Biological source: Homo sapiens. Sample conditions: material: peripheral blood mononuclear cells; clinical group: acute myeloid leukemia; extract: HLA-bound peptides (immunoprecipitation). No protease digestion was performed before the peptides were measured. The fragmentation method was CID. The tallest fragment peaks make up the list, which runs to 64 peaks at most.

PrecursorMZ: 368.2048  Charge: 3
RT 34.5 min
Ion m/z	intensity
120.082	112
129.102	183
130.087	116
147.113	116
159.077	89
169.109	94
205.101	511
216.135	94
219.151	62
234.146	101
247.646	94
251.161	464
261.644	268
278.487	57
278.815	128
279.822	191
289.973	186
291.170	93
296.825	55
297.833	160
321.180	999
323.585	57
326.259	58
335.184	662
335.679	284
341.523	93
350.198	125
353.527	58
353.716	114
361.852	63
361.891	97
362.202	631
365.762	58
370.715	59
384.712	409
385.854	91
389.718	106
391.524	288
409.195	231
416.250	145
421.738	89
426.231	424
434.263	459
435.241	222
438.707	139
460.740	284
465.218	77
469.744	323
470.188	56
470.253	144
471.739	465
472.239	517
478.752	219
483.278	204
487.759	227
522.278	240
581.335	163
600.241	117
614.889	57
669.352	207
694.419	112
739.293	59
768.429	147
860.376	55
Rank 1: HRDIFVTSK
Confidence: secure
Lower-ranked matches: none close
Precursor mass error: -0.5 ppm
Backbone bonds with an ion: 7 of 8
Protein: Prolow-density lipoprotein receptor-related protein 1 (LRP1, Q07954)
Protein positions: 688-696
Organism: Homo sapiens
Measured neutral mass: 1101.593 Da
Order not shown by the fragments: R2-D3
Fragment assignments: 362.202 precursor-H2O(3+), 205.101 b3(2+), 434.263 y4, 426.231 b7-H2O(2+), 384.712 b6(2+), 469.744 b8-H2O(2+), 261.644 b4(2+), 522.278 b4, 409.195 b3, 435.241 b7(2+), 478.752 b8(2+), 669.352 b5, 483.278 y8(2+), 129.102 y1-H2O, 581.335 y5, 768.429 b6, 416.250 y4-H2O, 130.087 y1-NH3, 147.113 y1, 120.082 immonium F, 694.419 y6, 234.146 y2, 216.135 y2-H2O, 291.170 y5(2+)